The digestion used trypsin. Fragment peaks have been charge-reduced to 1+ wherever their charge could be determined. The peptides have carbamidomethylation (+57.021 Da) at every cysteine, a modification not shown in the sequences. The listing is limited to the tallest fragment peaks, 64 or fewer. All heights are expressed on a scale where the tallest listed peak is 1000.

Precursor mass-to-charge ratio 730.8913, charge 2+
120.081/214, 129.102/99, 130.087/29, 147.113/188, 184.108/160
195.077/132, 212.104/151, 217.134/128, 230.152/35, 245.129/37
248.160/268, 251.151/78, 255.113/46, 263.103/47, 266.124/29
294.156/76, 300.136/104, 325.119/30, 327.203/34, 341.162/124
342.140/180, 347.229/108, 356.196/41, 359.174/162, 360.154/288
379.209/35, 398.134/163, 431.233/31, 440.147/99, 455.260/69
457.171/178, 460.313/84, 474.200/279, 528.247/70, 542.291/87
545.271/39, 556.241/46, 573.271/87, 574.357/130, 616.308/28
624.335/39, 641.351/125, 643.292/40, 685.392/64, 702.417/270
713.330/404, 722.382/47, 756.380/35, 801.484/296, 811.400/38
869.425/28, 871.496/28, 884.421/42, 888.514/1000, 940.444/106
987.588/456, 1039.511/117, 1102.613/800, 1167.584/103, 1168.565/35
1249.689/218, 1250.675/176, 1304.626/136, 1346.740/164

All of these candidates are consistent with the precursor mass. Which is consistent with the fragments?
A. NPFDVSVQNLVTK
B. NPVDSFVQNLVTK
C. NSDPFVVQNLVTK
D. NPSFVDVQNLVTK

A, that is, NPFDVSVQNLVTK.

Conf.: 0.99
Assignments: {"Imm-F": 120.081, "y1-18": 129.102, "y1-17": 130.087, "y1": 147.113, "a2": 184.108, "b2-17": 195.077, "b2": 212.104, "internal PF-28": 217.134, "y2-18": 230.152, "internal PF": 245.129, "y2": 248.160, "internal FD": 263.103, "internal NLV": 327.203, "b3-18": 341.162, "b3-17": 342.140, "y3": 347.229, "internal QNL": 356.196, "b3": 359.174, "internal PFD": 360.154, "internal VQNL": 455.260, "b4-17": 457.171, "y4": 460.313, "b4": 474.200, "a5": 545.271, "b5-17": 556.241, "b5": 573.271, "y5": 574.357, "y6-17": 685.392, "y6": 702.417, "p-17^2+": 722.382, "y7": 801.484, "b8-18": 869.425, "y8-17": 871.496, "y8": 888.514, "y9": 987.588, "y10": 1102.613, "y11": 1249.689, "y12": 1346.740}